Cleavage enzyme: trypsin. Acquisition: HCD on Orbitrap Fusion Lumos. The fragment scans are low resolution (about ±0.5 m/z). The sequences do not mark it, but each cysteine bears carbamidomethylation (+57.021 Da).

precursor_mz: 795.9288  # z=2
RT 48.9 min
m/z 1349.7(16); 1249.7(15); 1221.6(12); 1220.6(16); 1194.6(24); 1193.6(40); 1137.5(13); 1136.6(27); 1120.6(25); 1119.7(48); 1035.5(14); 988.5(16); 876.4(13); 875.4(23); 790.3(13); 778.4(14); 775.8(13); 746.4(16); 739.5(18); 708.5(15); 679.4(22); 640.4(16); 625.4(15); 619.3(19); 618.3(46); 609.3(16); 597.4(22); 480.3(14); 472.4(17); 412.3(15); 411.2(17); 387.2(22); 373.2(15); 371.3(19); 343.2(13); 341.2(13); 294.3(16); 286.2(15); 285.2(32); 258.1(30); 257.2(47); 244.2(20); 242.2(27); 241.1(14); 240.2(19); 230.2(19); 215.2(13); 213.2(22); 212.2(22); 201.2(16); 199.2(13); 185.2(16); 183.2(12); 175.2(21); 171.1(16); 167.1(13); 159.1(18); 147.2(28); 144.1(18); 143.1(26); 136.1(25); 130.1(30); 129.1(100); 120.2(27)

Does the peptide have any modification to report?
Nope.

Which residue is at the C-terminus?
Lysine [K].

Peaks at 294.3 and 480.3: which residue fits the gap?
The gap is 186.0, which matches tryptophan (W), residue mass 186.1.

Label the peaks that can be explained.
y1 +K 147.2 | y2 +F 294.3 | y3 +W 480.3 | y4 +E 609.3 | y5 +V 708.5 | y9 1119.7 | y10 +T 1220.6 | y11 +E 1349.7 | y12²⁺ +K 739.5 | b2 +IK 242.2 | b3 +E 371.3 | b4 +T 472.4 | y1-H2O 129.1 | a3 343.2 | F immonium 120.2 | W immonium 159.1 | y9 isotope 1120.6 | y10 isotope 1221.6

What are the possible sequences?
IKETPSQVVEWFK
Chance of being right: 0.99

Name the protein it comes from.
non-specific serine/threonine protein kinase (A0A913YCT5), residues 8764 to 8776.